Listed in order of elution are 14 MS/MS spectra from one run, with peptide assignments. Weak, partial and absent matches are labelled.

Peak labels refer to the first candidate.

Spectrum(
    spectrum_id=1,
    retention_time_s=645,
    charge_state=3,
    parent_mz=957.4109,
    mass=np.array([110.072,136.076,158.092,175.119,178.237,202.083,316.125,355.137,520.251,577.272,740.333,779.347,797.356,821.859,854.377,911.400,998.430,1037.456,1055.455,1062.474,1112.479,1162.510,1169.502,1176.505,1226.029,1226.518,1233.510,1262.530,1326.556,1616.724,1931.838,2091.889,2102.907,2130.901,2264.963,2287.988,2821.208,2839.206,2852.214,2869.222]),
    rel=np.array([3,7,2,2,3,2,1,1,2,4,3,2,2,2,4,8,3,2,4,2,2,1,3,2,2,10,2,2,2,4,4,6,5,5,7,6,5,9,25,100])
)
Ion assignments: 175.119 = y1+ +R; 520.251 = y6+; 577.272 = y7+ +G; 740.333 = y8+ +Y; 797.356 = y9+ +G; 854.377 = y10+ +G; 911.400 = y11+ +G; 998.430 = y12+ +S; 1055.455 = y13+ +G; 1112.479 = y14+ +G; 1169.502 = y15+ +G; 1226.518 = y16+ +G; 2091.889 = y26+; 202.083 = b3+ +GGS; 316.125 = b5+ +GG; 779.347 = b9+; 2130.901 = b27+; 158.092 = y1-NH3+; 2287.988 = y28-NH3+; 1226.029 = y29-NH3++; 1326.556 = y32-NH3++; 1062.474 = b12-NH3+; 1176.505 = b14-NH3+; 2102.907 = a27+; 136.076 = immonium Y
Proposed sequence: GGSGGSYGRGSRGGSGGSYGGGGSGGGYGGGSGSR
Conf.: probable, 90%
Explained intensity: 35%
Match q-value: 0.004
Measured neutral mass: 2869.211 Da
Residues whose order the peaks leave open: G1-S3, S6-R9, G10-Y19, G30-S34

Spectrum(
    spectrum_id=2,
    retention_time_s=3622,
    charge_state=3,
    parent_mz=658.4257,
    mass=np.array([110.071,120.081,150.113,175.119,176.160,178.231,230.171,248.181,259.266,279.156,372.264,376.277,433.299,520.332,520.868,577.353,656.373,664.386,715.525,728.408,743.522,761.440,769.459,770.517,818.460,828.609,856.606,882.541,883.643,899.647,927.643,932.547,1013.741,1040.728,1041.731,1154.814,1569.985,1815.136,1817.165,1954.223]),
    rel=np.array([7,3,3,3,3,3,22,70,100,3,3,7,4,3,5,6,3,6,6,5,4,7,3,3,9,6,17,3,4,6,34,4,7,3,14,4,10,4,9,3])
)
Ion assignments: 376.277 = y1+ +K(+229.16); 433.299 = y2+ +G; 520.332 = y3+ +S; 577.353 = y4+ +G; 664.386 = y5+ +S; 761.440 = y6+ +P; 818.460 = y7+ +G; 743.522 = b3+ +(+229.16)-GK(+229.16)V; 372.264 = b3++; 856.606 = b4+ +I; 927.643 = b5+ +A; 1040.728 = b6+ +I; 520.868 = b6++; 715.525 = a3+; 828.609 = a4+; 899.647 = a5+; 230.171 = whole tag; 1041.731 = b6+ isotope
Proposed sequence: (+229.16)-GK(+229.16)VIAILGPSGSGK(+229.16) via the M+2 peak
Conf.: confident, 99%
Explained intensity: 39%
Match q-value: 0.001
Measured neutral mass: 1972.255 Da (M+2 peak)
Residues whose order the peaks leave open: G1-V3

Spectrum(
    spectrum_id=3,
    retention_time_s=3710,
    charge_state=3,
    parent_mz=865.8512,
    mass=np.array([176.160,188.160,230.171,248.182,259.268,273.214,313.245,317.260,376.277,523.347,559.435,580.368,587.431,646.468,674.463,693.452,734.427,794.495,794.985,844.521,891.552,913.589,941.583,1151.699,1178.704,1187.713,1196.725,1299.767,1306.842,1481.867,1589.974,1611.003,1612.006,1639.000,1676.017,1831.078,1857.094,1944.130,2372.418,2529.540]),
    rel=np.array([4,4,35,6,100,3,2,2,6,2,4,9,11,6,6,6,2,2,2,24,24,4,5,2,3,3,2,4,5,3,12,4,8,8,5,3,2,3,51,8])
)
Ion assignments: 376.277 = y1+ +K(+229.16); 523.347 = y2+ +F; 580.368 = y3+ +G; 693.452 = y4+ +L; 794.495 = y5+ +T; 891.552 = y6+ +P; 794.985 = y10++; 587.431 = b1+ +(+229.16)-K(+229.16); 674.463 = b2+ +S; 941.583 = b5-CH4SO+; 1639.000 = b9-CH4SO+; 559.435 = a1+; 646.468 = a2+; 230.171 = whole tag
Proposed sequence: (+229.16)-K(+229.16)SPM(+15.99)SPWGK(+229.16)PTLGFK(+229.16) via the M+2 peak
Conf.: probable, 95%
Explained intensity: 32%
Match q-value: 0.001
Measured neutral mass: 2594.532 Da (M+2 peak)
Residues whose order the peaks leave open: P3-S5, P6-K9

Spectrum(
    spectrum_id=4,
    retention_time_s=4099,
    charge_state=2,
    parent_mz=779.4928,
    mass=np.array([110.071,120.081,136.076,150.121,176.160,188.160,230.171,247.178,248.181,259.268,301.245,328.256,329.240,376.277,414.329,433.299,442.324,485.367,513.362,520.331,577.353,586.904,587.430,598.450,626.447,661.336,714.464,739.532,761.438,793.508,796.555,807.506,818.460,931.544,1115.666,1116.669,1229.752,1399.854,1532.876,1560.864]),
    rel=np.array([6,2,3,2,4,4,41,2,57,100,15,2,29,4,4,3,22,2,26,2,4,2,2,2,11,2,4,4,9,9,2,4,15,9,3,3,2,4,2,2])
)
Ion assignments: 376.277 = y1+ +K(+229.16); 433.299 = y2+ +G; 520.331 = y3+ +S; 577.353 = y4+ +G; 761.438 = y6+ +PS; 818.460 = y7+ +G; 931.544 = y8+ +L; 1115.666 = y10+ +AI; 329.240 = b1+ +(+229.16)-V; 442.324 = b2+ +I; 513.362 = b3+ +A; 626.447 = b4+ +I; 739.532 = b5+ +L; 796.555 = b6+ +G; 301.245 = a1+; 414.329 = a2+; 485.367 = a3+; 598.450 = a4+; 230.171 = whole tag; 1116.669 = y10+ isotope
Proposed sequence: (+229.16)-VIAILGPSGSGK(+229.16) via the M+1 peak
Conf.: confident, 99%
Explained intensity: 49%
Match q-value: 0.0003
Measured neutral mass: 1556.971 Da (M+1 peak)
Residues whose order the peaks leave open: P7-S8

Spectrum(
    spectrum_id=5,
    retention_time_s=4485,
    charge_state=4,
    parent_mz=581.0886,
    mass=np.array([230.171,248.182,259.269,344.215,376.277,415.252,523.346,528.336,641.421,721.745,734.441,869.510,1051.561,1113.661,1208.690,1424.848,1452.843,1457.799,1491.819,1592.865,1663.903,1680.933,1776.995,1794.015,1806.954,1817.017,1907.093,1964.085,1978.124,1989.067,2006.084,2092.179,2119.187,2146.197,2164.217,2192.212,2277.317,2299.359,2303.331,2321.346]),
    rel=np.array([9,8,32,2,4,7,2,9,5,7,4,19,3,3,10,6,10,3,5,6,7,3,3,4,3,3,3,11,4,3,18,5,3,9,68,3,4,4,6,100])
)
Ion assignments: no ion series assigned
Proposed sequence: unknown
Measured neutral mass: 2320.325 Da

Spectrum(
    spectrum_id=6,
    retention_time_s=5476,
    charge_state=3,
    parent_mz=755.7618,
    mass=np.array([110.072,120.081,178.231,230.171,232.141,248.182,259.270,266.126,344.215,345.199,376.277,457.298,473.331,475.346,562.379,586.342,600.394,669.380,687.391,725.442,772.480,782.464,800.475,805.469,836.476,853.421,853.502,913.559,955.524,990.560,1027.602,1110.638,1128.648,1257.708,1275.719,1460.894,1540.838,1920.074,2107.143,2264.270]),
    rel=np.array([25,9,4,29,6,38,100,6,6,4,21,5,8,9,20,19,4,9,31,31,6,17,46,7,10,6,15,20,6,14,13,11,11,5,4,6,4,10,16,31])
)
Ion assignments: 232.141 = y2+ +GR; 853.421 = y7+; 1920.074 = y18+; 345.199 = b1+ +(+229.16)-D; 586.342 = b4+ +LGA; 800.475 = b6+ +LT; 782.464 = b6-H2O+; 772.480 = a6+; 2264.270 = parent+; 120.081 = immonium F; 230.171 = whole tag
Proposed sequence: (+229.16)-DLGALTVGVVTRPFTFEGR via the M+1 peak
Conf.: possible, 50%
Next best: (+229.16)-DLGATLVGVVTRPFTFEGR via the M+1 peak (unlikely, 25%); something else (unlikely, 25%)
The peaks leave doubt about the order of one residue pair.
Measured neutral mass: 2264.264 Da (M+1 peak)

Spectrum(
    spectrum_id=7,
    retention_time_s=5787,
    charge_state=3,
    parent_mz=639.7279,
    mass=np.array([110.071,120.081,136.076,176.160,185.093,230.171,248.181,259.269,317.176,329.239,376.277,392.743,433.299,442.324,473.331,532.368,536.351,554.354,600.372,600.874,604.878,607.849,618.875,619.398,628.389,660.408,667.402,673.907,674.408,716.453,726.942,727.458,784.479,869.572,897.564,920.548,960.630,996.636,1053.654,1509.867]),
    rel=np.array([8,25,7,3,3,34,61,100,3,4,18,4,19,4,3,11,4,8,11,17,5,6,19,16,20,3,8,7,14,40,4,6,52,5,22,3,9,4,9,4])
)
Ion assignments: 376.277 = y1+ +K(+229.16); 433.299 = y2+ +G; 532.368 = y3+ +V; 619.398 = y4+ +S; 716.453 = y5+ +P; 920.548 = y7+ +GF; 329.239 = b1+ +(+229.16)-V; 442.324 = b2+ +L; 628.389 = b4+ +AD; 727.458 = b5+ +V; 784.479 = b6+ +G; 897.564 = b7+ +L; 996.636 = b8+ +V; 1053.654 = b9+ +G; 869.572 = a7+; 185.093 = internal PS; 120.081 = immonium F; 230.171 = whole tag
Proposed sequence: (+229.16)-VLADVGLVGFPSVGK(+229.16) via the M+1 peak
Conf.: confident, 99%
Explained intensity: 49%
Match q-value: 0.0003
Measured neutral mass: 1916.162 Da (M+1 peak)
Residues whose order the peaks leave open: A3-D4

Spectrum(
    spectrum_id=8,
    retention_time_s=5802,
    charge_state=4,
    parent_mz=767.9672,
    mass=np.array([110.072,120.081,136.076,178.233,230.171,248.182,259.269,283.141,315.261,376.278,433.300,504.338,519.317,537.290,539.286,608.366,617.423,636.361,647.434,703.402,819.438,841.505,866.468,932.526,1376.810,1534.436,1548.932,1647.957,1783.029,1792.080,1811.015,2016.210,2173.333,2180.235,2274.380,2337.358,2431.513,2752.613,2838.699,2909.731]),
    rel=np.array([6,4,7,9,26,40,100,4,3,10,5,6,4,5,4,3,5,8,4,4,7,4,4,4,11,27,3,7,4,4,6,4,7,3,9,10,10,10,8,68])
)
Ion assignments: 376.278 = y1+ +K(+229.16); 433.300 = y2+ +G; 504.338 = y3+ +A; 617.423 = y4+ +L; 2431.513 = y16+; 537.290 = b3+ +(+229.16)-GSY; 636.361 = b4+ +V; 2337.358 = b15+; 608.366 = a4+; 120.081 = immonium F; 136.076 = immonium Y; 230.171 = whole tag
Proposed sequence: (+229.16)-GSYVPVK(+229.16)ETVQGFK(+229.16)EILAGK(+229.16) via the M+2 peak
Conf.: probable, 90%
Explained intensity: 21%
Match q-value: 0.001
Measured neutral mass: 3067.840 Da (M+2 peak)
Residues whose order the peaks leave open: G1-Y3, P5-E15

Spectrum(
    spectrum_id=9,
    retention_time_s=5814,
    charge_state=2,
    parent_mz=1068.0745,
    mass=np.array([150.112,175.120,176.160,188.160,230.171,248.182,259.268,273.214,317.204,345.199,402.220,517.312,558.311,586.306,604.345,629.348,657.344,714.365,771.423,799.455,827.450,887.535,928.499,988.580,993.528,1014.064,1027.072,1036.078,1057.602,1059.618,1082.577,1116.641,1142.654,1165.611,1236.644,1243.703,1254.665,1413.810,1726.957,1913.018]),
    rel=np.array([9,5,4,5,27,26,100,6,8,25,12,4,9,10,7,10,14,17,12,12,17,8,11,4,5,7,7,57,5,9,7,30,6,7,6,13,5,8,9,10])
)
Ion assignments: 175.120 = y1+ +R; 517.312 = y5+; 604.345 = y6+ +S; 887.535 = y9+ +ALV; 988.580 = y10+ +T; 1059.618 = y11+ +A; 345.199 = b1+ +(+229.16)-D; 402.220 = b2+ +G; 586.306 = b4+ +PS; 657.344 = b5+ +A; 714.365 = b6+ +G; 827.450 = b7+ +I; 928.499 = b8+ +T; 1142.654 = y12-CH4SO+; 1243.703 = y13-CH4SO+; 1413.810 = y15-CH4SO+; 1082.577 = b10-CH4SO+; 1254.665 = b12-CH4SO+; 317.204 = a1+; 558.311 = a4+; 629.348 = a5+; 799.455 = a7+; 230.171 = whole tag
Proposed sequence: (+229.16)-DGPSAGITM(+15.99)ATALVSALTGR via the M+1 peak
Conf.: confident, 99%
Explained intensity: 45%
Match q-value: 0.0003
Measured neutral mass: 2134.134 Da (M+1 peak)
Residues whose order the peaks leave open: P3-S4, A12-V14, A16-G19

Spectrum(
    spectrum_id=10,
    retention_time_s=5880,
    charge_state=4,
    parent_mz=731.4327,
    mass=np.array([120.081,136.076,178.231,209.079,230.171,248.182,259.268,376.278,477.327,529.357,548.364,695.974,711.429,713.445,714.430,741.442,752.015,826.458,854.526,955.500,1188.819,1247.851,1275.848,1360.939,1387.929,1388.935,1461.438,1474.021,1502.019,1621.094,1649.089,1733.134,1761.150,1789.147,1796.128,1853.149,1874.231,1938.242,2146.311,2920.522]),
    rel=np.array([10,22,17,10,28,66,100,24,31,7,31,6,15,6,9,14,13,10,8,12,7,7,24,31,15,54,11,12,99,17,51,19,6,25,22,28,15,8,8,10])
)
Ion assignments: 376.278 = y1+ +K(+229.16); 477.327 = y2+ +T; 548.364 = y3+ +A; 711.429 = y4+ +Y; 826.458 = y5+ +D; 955.500 = y6+ +E; 1188.819 = b4+; 1275.848 = b5+ +S; 1388.935 = b6+ +I; 1502.019 = b7+ +L; 1649.089 = b8+ +F; 1796.128 = b9+ +M(+15.99); 1853.149 = b10+ +G; 1789.147 = b10-CH4SO+; 2146.311 = b13-CH4SO+; 1247.851 = a5+; 1360.939 = a6+; 1474.021 = a7+; 1621.094 = a8+; 120.081 = immonium F; 136.076 = immonium Y; 230.171 = whole tag
Proposed sequence: (+229.16)-K(+229.16)K(+229.16)PFSILFM(+15.99)GIEDYATK(+229.16) via the M+2 peak
Conf.: confident, 99%
Explained intensity: 63%
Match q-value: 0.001
Measured neutral mass: 2921.702 Da (M+2 peak)
Residues whose order the peaks leave open: K1-F4

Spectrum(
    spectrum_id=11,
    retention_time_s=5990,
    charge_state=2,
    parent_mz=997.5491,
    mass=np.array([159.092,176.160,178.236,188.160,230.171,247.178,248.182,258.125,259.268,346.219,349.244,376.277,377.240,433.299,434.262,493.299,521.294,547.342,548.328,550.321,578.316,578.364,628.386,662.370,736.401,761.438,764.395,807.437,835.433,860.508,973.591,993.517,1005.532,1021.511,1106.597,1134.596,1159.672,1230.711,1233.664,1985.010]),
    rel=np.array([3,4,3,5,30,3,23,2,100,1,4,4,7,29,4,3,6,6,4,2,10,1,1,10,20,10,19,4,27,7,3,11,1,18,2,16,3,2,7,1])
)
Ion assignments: 376.277 = y1+ +K(+229.16); 433.299 = y2+ +G; 548.328 = y3+ +N(+0.98); 662.370 = y4+ +N; 761.438 = y5+ +V; 860.508 = y6+ +V; 973.591 = y7+ +L; 1159.672 = y8+ +W; 1230.711 = y9+ +A; 377.240 = b1+ +(+229.16)-F; 434.262 = b2+ +G; 521.294 = b3+ +S; 578.316 = b4+ +G; 764.395 = b5+ +W; 835.433 = b6+ +A; 1021.511 = b7+ +W; 1134.596 = b8+ +L; 1233.664 = b9+ +V; 349.244 = a1+; 493.299 = a3+; 550.321 = a4+; 736.401 = a5+; 807.437 = a6+; 993.517 = a7+; 1106.597 = a8+; 258.125 = internal WA; 159.092 = immonium W; 230.171 = whole tag
Proposed sequence: (+229.16)-FGSGWAWLVVNN(+0.98)GK(+229.16)
Conf.: probable, 90%
Next best: (+229.16)-FGSGWAWLVVN(+0.98)NGK(+229.16) (unlikely, 5%)
These differ only in where the modification sits.
Explained intensity: 64%
Measured neutral mass: 1993.084 Da
Residues whose order the peaks leave open: none

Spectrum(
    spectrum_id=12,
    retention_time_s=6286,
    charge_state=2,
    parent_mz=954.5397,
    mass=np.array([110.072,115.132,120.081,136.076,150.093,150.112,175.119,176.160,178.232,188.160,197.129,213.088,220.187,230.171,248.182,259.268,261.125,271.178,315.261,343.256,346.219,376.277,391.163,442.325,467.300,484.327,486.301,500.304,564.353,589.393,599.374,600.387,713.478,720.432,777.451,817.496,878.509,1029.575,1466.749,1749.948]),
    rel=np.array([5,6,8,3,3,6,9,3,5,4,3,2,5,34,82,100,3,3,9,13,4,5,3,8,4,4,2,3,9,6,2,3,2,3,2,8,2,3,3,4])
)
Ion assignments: 175.119 = y1+ +R; 484.327 = y4+ +PVL; 817.496 = y7+ +FSV; 1029.575 = y9+ +PD; 343.256 = b1+ +(+229.16)-I; 442.325 = b2+ +V; 589.393 = b3+ +F; 720.432 = b4+ +M; 777.451 = b5+ +G; 878.509 = b6+ +T; 271.178 = y2-NH3+; 467.300 = y4-NH3+; 315.261 = a1+; 120.081 = immonium F; 230.171 = whole tag
Proposed sequence: (+229.16)-IVFMGTPDFSVPVLR via the M+1 peak
Conf.: confident, 99%
Explained intensity: 30%
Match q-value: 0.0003
Measured neutral mass: 1907.065 Da (M+1 peak)
Residues whose order the peaks leave open: P7-D8, F9-V11, P12-L14

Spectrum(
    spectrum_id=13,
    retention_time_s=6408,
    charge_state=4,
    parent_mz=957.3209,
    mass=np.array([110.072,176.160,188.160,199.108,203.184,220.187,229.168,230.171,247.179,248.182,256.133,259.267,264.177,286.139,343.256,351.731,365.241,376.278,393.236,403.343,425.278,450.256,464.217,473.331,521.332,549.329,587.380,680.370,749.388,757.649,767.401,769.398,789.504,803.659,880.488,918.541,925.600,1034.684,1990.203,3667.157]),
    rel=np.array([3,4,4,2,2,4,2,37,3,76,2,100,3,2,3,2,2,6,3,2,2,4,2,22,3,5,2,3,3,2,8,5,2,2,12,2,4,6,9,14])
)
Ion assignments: 376.278 = y1+ +K(+229.16); 473.331 = y2+ +P; 1034.684 = y5+ +GFK(+229.16); 393.236 = b1+ +(+229.16)-Y; 450.256 = b2+ +G; 549.329 = b3+ +V; 680.370 = b4+ +M; 767.401 = b5+ +S; 880.488 = b6+ +I; 749.388 = b5-H2O+; 365.241 = a1+; 521.332 = a3+; 286.139 = internal GEV; 425.278 = internal IPTL; 230.171 = whole tag
Proposed sequence: (+229.16)-YGVMSIPTLLVLK(+229.16)DGEVVETSVGFK(+229.16)PK(+229.16) via the M+3 peak
Conf.: probable, 90%
Explained intensity: 31%
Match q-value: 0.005
Measured neutral mass: 3825.254 Da (M+3 peak)
Residues whose order the peaks leave open: P7-V22, G23-K25

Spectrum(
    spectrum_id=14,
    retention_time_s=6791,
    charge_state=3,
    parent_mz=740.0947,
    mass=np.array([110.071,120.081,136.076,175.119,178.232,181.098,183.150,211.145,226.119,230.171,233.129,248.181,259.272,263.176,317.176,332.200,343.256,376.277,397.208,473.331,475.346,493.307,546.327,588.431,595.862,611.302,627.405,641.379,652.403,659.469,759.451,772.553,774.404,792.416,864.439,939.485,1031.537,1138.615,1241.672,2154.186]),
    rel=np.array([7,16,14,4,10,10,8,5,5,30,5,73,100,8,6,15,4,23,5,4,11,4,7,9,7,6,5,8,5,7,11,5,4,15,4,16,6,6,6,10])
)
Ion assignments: 376.277 = y1+ +K(+229.16); 475.346 = y2+ +V; 588.431 = y3+ +L; 659.469 = y4+ +A; 772.553 = y5+ +L; 792.416 = b5+; 939.485 = b6+ +F; 774.404 = b5-H2O+; 120.081 = immonium F; 136.076 = immonium Y; 230.171 = whole tag
Proposed sequence: (+229.16)-SM(+15.99)QTVFYETLLALVK(+229.16) via the M+1 peak
Conf.: confident, 99%
Explained intensity: 30%
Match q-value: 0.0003
Measured neutral mass: 2217.262 Da (M+1 peak)
Residues whose order the peaks leave open: S1-V5, Y7-L10

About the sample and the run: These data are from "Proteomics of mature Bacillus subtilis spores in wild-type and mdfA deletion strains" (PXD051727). Source species: Bacillus subtilis PY79. Sample conditions: strain: PY79; material: mature spores; extract: high pH reversed-phase peptide fraction; fraction: 8. Proteins were subjected to digestion with trypsin. Spectrometer: Orbitrap Fusion.